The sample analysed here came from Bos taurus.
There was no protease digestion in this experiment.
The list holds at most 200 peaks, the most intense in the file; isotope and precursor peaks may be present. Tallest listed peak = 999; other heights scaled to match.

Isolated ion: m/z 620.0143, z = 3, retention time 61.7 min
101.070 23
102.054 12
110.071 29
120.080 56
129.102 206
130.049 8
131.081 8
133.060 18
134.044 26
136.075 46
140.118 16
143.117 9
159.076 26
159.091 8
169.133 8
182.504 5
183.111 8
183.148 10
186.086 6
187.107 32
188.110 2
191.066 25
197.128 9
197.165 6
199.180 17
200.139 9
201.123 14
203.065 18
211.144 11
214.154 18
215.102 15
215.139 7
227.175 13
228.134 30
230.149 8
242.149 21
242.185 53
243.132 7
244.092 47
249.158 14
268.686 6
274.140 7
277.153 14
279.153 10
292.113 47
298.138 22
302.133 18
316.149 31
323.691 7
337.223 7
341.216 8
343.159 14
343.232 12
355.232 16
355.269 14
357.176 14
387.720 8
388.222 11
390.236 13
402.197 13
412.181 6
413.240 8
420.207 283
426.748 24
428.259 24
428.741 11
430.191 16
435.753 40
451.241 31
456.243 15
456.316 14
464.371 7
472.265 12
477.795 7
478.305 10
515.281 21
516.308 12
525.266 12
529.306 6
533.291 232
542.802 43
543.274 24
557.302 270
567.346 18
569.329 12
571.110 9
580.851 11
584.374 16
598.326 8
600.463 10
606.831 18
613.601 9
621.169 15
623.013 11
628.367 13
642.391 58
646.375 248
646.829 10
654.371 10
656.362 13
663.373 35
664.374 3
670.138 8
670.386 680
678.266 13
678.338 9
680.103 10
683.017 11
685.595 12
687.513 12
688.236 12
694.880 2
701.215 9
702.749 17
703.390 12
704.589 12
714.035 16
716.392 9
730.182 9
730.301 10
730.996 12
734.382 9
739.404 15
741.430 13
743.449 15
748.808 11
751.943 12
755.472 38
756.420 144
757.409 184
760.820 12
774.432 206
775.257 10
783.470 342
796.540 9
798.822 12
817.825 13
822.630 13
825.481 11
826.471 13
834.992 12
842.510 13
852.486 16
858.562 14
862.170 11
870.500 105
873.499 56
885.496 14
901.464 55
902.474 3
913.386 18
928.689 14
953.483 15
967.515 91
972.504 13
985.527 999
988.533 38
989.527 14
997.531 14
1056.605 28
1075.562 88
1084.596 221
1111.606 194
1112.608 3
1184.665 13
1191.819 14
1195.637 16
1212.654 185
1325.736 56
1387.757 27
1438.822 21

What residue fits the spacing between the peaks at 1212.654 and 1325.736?
The two peaks differ by 113.082; this matches leucine or isoleucine (L/I), residue mass 113.084.

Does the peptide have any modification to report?
The answer is no.

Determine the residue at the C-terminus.
Aspartate, D.

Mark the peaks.
Q immonium at 101.070; E immonium at 102.054; int(GT-CO) at 131.081; y1 at 134.044; int(GT) at 159.076; int(LS-H2O) at 183.111; int(DV-CO) at 187.107; int(DV-CO) isotope at 188.110; y2 at 191.066; int(TI-H2O) at 197.128; int(IL-CO) at 199.180; int(VQ-CO) at 200.139; int(LS) at 201.123; int(SD) at 203.065; int(QL-CO) at 214.154; int(DV) at 215.102; int(TI) at 215.139; int(IL) at 227.175; int(VQ) at 228.134; int(KT) at 230.149; int(QL) at 242.149; int(IK) at 242.185; int(IE) at 243.132; b5^2+ at 279.153; y3 at 292.113; int(LSD-H2O) at 298.138; int(SDV) at 302.133; int(LSD) at 316.149; y6^2+ at 323.691; int(VQL) at 341.216; int(DVQ) at 343.159; int(IKT) at 343.232; int(QLI) at 355.232; int(LIK) at 355.269; y7^2+ at 387.720; y4-H2O at 402.197; y4 at 420.207; b8-H2O^2+ at 426.748; b4 at 428.259; y8-NH3^2+ at 428.741; int(SDVQ) at 430.191; b8^2+ at 435.753; int(DVQL) at 456.243; int(LIKT) at 456.316; y5-H2O at 515.281; a5 at 529.306; y5 at 533.291; b10^2+ at 542.802; b5 at 557.302; b11^2+ at 606.831; y6-H2O at 628.367; a6 at 642.391; y6 at 646.375; b12-H2O^2+ at 654.371; b12^2+ at 663.373; b6 at 670.386; a7 at 755.472; y7-H2O at 756.420; y7-NH3 at 757.409; y7 at 774.432; b7 at 783.470; b15-H2O^2+ at 825.481; a8 at 842.510; b8-H2O at 852.486; b8 at 870.500; y8 at 873.499; b9-H2O at 967.515; b9 at 985.527; y9 at 988.533; a10 at 1056.605; y10 at 1075.562; b10 at 1084.596; a11 at 1184.665; b11-NH3 at 1195.637; b11 at 1212.654; b12 at 1325.736; b13 at 1438.822

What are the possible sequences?
1) RGTIEILSDVQLIKTGD [0.99]

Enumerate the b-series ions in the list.
b4, b5, b6, b7, b8, b9, b10, b11, b12 and b13.

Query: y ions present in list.
y1, y2, y3, y4, y5, y6, y7, y8, y9 and y10.

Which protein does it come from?
Large ribosomal subunit protein uL10 (RPLP0, Q95140), residues 149 to 165; the same sequence is also encoded elsewhere (other genes: 1).